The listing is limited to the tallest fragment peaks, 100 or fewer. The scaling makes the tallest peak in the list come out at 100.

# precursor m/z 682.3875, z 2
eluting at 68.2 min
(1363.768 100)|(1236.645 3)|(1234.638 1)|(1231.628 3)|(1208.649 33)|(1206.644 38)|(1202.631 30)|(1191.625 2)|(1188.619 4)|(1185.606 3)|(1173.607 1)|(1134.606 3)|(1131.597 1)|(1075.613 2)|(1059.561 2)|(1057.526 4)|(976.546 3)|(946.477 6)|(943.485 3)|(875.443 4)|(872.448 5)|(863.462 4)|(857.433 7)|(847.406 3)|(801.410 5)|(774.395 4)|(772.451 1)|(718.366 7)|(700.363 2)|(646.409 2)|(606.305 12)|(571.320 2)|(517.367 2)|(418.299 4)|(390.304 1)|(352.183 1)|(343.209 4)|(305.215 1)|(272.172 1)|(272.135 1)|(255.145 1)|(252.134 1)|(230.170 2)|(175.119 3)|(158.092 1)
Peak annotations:
m/z 1363.768: parent
m/z 718.366: y7
m/z 946.477: y9
m/z 863.462: b5
m/z 418.299: b1
m/z 847.406: y8
m/z 976.546: b6
m/z 175.119: y1
m/z 646.409: b3
m/z 517.367: b2
m/z 1075.613: b7
m/z 158.092: y1-17
m/z 305.215: tag ion
m/z 272.135: y3-17
m/z 390.304: a1
ID: (tmtpro)-LVEGC(cam)LVGGR
Posterior probability: 90%
Modifications: a TMTpro tag on the N-terminus and carbamidomethylation on C5
Calculated monoisotopic mass: 1362.7614 Da
Matched intensity: 43%
Order taken from the database: G4-C5

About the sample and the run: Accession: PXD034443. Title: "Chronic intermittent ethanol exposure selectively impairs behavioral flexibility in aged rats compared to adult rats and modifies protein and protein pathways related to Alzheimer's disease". The sample analysed here came from Rattus norvegicus. The proteins were cleaved with trypsin. Data were collected on Q Exactive HF.